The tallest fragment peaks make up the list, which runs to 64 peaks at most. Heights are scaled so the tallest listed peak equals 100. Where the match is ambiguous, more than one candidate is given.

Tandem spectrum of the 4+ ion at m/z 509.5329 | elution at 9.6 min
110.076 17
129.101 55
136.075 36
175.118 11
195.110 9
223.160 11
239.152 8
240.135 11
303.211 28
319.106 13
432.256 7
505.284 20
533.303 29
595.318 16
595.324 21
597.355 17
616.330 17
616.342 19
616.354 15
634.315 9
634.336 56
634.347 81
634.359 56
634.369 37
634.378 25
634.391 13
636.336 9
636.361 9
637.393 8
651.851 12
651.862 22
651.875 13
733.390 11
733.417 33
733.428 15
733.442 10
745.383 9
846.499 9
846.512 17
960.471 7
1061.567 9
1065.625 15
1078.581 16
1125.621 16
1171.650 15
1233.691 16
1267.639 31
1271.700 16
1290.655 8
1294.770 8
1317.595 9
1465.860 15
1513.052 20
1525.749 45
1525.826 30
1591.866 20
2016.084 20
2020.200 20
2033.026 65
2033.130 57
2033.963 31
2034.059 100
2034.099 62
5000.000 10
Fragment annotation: y1 (175.12), y2 (303.21), y3 (432.26), y4 (533.30), y5 (634.35), y6 (733.42), y7 (846.50), y13 (1591.87), y16^3 (636.36), b9 (1061.57), b10^2 (595.32), b11^2 (651.86), y5-H2O (616.34), parent-NH3^4 (505.28)
Plausible peptides:
  KTTIRLM(+15.99)NSQLVTTEKR: 99%
Mods: oxidation on M7
Elemental formula: C85H155N27O28S
Calculated mass: 2034.1256 Da
Intensity explained: 22%
Cleavages seen: 10 of 16
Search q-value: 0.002
Organism: Homo sapiens

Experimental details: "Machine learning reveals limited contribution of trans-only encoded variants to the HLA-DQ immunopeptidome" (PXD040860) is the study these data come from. The origin of the sample is Homo sapiens. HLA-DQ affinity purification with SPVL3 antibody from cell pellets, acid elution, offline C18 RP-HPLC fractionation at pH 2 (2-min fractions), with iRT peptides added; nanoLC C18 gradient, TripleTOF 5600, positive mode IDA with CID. Experimental condition: run type: fraction series; strain: IHW09004; material: HLA-homozygous B lymphoblastoid cells; medium: RPMI with 15% fetal bovine serum and sodium pyruvate; extract: HLA-DQ-bound peptides (SPVL3 antibody affinity eluate); fraction: RP-HPLC fraction 19. The peptides under study were measured in the absence of a protease digestion step. The instrument used was TripleTOF 5600.